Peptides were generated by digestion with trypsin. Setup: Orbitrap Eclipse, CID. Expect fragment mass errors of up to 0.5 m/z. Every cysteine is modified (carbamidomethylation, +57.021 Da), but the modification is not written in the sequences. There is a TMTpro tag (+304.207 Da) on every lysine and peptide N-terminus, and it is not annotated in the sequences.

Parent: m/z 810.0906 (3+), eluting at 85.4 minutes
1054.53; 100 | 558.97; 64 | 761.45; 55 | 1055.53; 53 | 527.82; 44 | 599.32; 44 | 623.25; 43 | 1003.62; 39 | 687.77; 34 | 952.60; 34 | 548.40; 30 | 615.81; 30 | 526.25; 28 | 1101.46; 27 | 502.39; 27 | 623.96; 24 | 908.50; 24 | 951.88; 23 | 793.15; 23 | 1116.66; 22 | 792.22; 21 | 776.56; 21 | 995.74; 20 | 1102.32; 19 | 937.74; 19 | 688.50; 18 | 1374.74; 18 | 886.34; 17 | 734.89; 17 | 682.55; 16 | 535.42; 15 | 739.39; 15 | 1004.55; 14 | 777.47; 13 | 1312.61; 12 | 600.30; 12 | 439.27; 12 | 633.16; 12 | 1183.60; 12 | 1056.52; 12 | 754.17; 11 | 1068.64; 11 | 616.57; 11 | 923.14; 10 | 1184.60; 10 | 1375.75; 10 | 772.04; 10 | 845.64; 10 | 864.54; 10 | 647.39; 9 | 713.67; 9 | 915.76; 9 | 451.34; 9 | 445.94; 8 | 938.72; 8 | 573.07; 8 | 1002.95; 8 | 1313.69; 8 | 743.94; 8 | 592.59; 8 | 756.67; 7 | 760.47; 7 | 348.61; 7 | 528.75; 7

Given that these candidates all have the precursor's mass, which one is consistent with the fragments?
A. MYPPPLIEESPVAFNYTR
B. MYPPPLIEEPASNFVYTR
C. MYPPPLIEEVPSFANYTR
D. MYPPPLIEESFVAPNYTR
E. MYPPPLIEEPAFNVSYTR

Best fit: E
b and y ions matched in the spectrum: 13 for A, 14 for B, 14 for C, 13 for D and 16 for E.

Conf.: 99%
Peaks accounted for: 348.61 [b(3)(2+)], 439.27 [y(3)], 526.25 [y(4)], 527.82 [y(9)(2+)], 558.97 [b(7)(2+)], 592.59 [y(10)(2+)], 599.32 [b(2)], 600.30 [b(2) 13C], 687.77 [b(9)(2+)], 713.67 [y(12)(2+)], 739.39 [y(6)], 772.04 [b(11)(2+)], 845.64 [b(12)(2+)], 886.34 [y(7)], 915.76 [y(16)(2+)], 951.88 [b(14)(2+)], 995.74 [b(15)(2+)], 1003.62 [b(6)], 1004.55 [b(6) 13C], 1054.53 [y(9)], 1055.53 [y(9) 13C], 1116.66 [b(7)], 1183.60 [y(10)], 1184.60 [y(10) 13C], 1312.61 [y(11)], 1313.69 [y(11) 13C], 1374.74 [b(9)], 1375.75 [b(9) 13C]